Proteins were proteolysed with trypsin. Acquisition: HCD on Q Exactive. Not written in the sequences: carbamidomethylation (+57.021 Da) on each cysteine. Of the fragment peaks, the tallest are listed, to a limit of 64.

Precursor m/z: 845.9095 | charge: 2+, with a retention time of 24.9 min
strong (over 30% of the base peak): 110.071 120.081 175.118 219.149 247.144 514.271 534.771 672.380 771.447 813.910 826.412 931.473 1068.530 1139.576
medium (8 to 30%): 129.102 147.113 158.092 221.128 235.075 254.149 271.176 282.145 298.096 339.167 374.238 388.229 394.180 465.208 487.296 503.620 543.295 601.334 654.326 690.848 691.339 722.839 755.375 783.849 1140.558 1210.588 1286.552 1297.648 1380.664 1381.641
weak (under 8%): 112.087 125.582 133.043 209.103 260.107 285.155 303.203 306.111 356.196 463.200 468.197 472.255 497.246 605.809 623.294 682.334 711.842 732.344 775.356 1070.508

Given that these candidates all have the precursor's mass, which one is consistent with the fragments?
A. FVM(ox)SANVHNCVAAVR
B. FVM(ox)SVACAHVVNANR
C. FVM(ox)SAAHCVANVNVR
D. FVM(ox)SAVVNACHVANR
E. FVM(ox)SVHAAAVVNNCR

Choice C (FVM(ox)SAAHCVANVNVR).

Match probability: 99%
Explained peaks:
imm. H: 110.07
imm. R-NH3: 112.09
imm. F: 120.08
imm. C(cam): 133.04
y1-NH3: 158.09
y1: 175.12
int. AH: 209.10
a2: 219.15
int. M(ox)S: 235.08
b2: 247.14
int. CV: 260.11
int. VAN: 285.16
int. HC: 298.10
int. M(ox)SA: 306.11
y3: 388.23
b3: 394.18
b4-H2O: 463.20
y4: 487.30
y9^2: 534.77
y5: 601.33
y11^2: 605.81
b6: 623.29
y6: 672.38
y13^2: 722.84
y7: 771.45
p-CH4SO^2: 813.91
y8: 931.47
y9: 1068.53
y10: 1139.58
y11: 1210.59
b12-NH3: 1286.55
y12: 1297.65